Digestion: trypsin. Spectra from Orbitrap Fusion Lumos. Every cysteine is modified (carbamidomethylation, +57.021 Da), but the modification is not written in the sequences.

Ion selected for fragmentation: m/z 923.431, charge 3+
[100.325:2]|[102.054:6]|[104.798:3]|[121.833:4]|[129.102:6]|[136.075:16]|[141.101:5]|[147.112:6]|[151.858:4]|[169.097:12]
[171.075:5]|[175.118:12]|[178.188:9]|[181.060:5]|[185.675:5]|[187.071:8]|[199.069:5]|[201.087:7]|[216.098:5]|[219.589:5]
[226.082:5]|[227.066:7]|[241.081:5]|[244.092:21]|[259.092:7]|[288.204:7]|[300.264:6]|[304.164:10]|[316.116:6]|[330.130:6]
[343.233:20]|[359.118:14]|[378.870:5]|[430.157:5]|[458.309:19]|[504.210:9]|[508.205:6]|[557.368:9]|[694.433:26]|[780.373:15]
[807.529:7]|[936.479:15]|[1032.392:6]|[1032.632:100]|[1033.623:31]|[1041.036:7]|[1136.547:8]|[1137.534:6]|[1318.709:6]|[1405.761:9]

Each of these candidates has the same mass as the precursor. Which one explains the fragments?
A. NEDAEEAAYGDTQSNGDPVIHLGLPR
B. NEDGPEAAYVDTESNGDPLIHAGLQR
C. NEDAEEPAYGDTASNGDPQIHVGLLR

Answer: C (NEDAEEPAYGDTASNGDPQIHVGLLR). Matched b and y ions stand at 5 for A, 3 for B and 13 for C.

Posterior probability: 99%
Peak assignments: 102.054 (imm(E)); 136.075 (imm(Y)); 141.101 (internal PA-CO); 169.097 (internal PA); 175.118 (y1); 187.071 (internal DA); 201.087 (internal AE); 216.098 (a2); 226.082 (b2-H2O); 227.066 (b2-NH3); 241.081 (internal EE-H2O); 244.092 (b2); 259.092 (internal EE); 288.204 (y2); 316.116 (internal EDA); 330.130 (internal AEE); 359.118 (b3); 430.157 (b4); 458.309 (y4); 504.210 (internal PAYGD); 557.368 (y5); 694.433 (y6); 807.529 (y7); 1032.632 (y9); 1041.036 (y20 2+); 1318.709 (y12); 1405.761 (y13)